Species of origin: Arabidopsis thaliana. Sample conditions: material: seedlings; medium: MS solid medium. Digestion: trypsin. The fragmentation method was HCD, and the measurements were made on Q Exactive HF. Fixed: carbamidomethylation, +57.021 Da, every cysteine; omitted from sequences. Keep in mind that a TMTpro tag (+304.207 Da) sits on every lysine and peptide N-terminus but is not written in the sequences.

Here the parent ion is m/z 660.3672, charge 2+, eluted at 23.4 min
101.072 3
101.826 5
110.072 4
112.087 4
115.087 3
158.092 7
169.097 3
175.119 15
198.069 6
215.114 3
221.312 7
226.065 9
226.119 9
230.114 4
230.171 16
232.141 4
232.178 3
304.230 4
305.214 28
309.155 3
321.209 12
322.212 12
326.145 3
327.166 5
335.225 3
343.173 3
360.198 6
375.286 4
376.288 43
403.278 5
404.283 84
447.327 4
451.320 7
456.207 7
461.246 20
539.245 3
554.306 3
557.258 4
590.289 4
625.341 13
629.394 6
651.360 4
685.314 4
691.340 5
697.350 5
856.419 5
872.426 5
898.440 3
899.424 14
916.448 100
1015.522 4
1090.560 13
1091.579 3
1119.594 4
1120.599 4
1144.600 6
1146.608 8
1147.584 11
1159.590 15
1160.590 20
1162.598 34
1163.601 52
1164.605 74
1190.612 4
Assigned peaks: [(175.119, "y1 +R"), (232.141, "y2 +G"), (360.198, "y3 +Q"), (461.246, "y4 +T"), (590.289, "y5 +E"), (691.340, "y6 +T"), (916.448, "y8 +PQ"), (404.283, "b1 +V"), (629.394, "b3 +PQ"), (158.092, "y1-17"), (215.114, "y2-17"), (343.173, "y3-17"), (898.440, "y8-18"), (899.424, "y8-17"), (376.288, "a1"), (651.360, "prec-18(2+)"), (226.119, "internal-PQ"), (230.114, "internal-QT"), (309.155, "internal-PQT-18"), (327.166, "internal-PQT"), (456.207, "internal-PQTE"), (557.258, "internal-PQTET"), (685.314, "internal-PQTETQ"), (101.072, "immonium Q"), (112.087, "immonium R-17"), (305.214, "cleaved tag")]
First choice: VPQTETQGR
Certainty: 99%
Formula: C49[13C]7H95N15[15N]2O19
Precursor error: +2.5 ppm
Intensity explained: 50%
Precursor neutral mass: 1318.720 Da